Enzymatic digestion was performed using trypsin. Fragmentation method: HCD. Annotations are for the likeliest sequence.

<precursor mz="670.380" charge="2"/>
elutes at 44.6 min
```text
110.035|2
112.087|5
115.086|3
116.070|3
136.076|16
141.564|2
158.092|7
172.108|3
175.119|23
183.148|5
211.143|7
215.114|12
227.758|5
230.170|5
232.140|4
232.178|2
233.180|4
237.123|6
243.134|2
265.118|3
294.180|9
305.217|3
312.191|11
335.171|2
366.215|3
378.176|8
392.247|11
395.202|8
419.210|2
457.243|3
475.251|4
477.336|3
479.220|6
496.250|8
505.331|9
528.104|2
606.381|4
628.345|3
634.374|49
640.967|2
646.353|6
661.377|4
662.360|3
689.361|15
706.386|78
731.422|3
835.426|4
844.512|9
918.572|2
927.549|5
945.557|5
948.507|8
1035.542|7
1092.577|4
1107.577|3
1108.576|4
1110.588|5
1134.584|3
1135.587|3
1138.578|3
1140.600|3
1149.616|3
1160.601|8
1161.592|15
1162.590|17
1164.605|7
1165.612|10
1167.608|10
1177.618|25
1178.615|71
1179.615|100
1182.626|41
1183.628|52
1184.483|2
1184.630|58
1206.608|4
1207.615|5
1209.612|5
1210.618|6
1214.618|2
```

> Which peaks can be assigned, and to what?
y1: 175.119
y2: 232.140
y3: 395.202
y4: 496.250
y6: 706.386
y7: 835.426
y8: 948.507
b1: 392.247
b2: 505.331
b3: 634.374
b4: 731.422
b5: 844.512
b6: 945.557
y1-NH3: 158.092
y2-NH3: 215.114
y3-NH3: 378.176
y4-NH3: 479.220
y6-NH3: 689.361
b6-H2O: 927.549
a2: 477.336
a3: 606.381
precursor-H2O++: 661.377
internal PLT-H2O: 294.180
internal PLT: 312.191
internal PLTY: 475.251
immonium R-NH3: 112.087
immonium Y: 136.076

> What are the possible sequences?
[+304.2071]-SIEPLTYGR
Assignment confidence: 99%